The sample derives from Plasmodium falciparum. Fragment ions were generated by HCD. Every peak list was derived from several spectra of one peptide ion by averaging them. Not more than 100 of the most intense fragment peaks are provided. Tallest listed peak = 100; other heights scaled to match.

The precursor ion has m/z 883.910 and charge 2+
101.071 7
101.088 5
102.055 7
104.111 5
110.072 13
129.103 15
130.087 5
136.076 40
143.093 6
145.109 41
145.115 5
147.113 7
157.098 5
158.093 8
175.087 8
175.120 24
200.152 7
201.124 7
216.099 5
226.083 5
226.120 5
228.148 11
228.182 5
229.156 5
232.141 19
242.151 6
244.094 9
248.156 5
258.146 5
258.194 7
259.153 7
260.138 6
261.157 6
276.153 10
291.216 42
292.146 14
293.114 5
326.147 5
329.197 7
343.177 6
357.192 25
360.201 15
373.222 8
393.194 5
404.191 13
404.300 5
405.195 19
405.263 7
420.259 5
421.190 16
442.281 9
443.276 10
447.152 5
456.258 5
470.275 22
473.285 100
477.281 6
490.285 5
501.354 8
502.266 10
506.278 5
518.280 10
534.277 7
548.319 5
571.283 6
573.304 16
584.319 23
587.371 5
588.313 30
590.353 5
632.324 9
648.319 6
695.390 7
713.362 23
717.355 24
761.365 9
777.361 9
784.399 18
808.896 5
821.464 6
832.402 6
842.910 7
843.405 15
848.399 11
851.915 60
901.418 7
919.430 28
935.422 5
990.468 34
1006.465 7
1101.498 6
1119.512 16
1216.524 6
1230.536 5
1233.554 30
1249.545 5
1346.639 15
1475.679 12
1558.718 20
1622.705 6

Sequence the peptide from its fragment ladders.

The neutral mass is 1765.805 Da for the 2+ precursor at m/z 883.910.

y series, read from the C-terminus, starting from water plus a proton (19.018):
y1 175.120: +156.102 = R
y2 232.141: +57.021 = G
y3 360.201: +128.060 = Q
y4 473.285: +113.084 = L/I
y5 588.313: +115.028 = D
y6 717.355: +129.042 = E
y ion 919.430: +202.075 = a mass that would fit A + M, or C + V, or D + S
y ion 990.468: +71.038 = A
y ion 1119.512: +129.044 = E
y ion 1233.554: +114.042 = N
y ion 1346.639: +113.085 = L/I
y ion 1475.679: +129.040 = E
Mass difference, last y ion to MH+: 291.13 = M(+15.99) with the terminal +144.10

Take a proton (1.007) as the start and read the b series from the N-terminus:
b1 292.146: +291.139 = M(+15.99) with the terminal +144.10
b2 421.190: +129.044 = E
b3 534.277: +113.087 = L/I
b4 648.319: +114.042 = N
b5 777.361: +129.042 = E
b6 848.399: +71.038 = A

What the steps support is [+144.1021]-M[+15.9949]ELNEA<gap 202.075>EDLQGR; they leave the rest open. L stands for leucine or isoleucine, which have the same mass.

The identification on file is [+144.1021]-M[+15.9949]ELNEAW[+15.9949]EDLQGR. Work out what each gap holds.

202.075 Da is W[+15.9949], whose residues add up to 202.074.
Total: 1765.806 Da calculated, 1765.805 Da from the precursor.

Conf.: very strong
Ions assigned: 101.071 -> imm(Q) | 102.055 -> imm(E) | 145.109 -> whole tag | 158.093 -> y1-NH3 | 175.120 -> y1 | 232.141 -> y2 | 292.146 -> b1 | 343.177 -> y3-NH3 | 357.192 -> b2-CH4SO | 360.201 -> y3 | 393.194 -> a2 | 421.190 -> b2 | 447.152 -> W[+15.9949]ED internal | 456.258 -> y4-NH3 | 470.275 -> b3-CH4SO | 473.285 -> y4 | 506.278 -> a3 | 534.277 -> b3 | 571.283 -> y5-NH3 | 584.319 -> b4-CH4SO | 588.313 -> y5 | 648.319 -> b4 | 713.362 -> b5-CH4SO | 717.355 -> y6 | 777.361 -> b5 | 784.399 -> b6-CH4SO | 848.399 -> b6 | 851.915 -> precursor-CH4SO^2+ | 901.418 -> y7-H2O | 919.430 -> y7 | 990.468 -> y8 | 1101.498 -> y9-H2O | 1119.512 -> y9 | 1216.524 -> y10-NH3 | 1230.536 -> b9-CH4SO | 1233.554 -> y10 | 1346.639 -> y11 | 1475.679 -> y12